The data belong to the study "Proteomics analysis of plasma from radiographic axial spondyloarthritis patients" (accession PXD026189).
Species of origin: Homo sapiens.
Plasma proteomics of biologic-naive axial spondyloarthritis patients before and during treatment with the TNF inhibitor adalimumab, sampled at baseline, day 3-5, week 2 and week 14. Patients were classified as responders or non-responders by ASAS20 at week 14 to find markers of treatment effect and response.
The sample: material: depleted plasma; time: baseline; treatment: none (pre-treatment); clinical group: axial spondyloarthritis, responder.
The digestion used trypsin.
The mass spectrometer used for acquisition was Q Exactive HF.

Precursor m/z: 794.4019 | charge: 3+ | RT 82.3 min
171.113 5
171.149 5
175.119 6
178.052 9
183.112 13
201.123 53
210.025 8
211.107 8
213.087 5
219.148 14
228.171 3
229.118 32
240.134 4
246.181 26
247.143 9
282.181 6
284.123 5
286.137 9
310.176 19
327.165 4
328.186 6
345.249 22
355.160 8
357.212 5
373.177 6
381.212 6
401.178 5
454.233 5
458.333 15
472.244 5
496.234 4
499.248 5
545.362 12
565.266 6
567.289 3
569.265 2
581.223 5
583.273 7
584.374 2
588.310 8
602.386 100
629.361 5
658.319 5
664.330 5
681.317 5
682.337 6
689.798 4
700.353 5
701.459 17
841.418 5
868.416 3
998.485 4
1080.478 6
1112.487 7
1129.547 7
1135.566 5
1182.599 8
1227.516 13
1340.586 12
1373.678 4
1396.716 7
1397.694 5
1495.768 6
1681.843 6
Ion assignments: 246.181 y2+; 345.249 y3+; 458.333 y4+; 545.362 y5+; 602.386 y6+; 701.459 y7+; 1182.599 y11+; 1495.768 y14+; 1681.843 y15+; 841.418 y15++; 229.118 b2+; 328.186 b3+; 700.353 b7+; 228.171 y2-H2O+; 584.374 y6-H2O+; 211.107 b2-H2O+; 310.176 b3-H2O+; 381.212 b4-H2O+; 496.234 b5-H2O+; 583.273 b6-H2O+; 682.337 b7-H2O+; 868.416 b8-H2O+; 201.123 a2+; 171.113 internal-VA; 286.137 internal-VAD; 357.212 internal-VGSL; 401.178 internal-WVD
Proposed peptide: EVVADSVWVDVKDSC(+47.98)VGSLVVK [likely]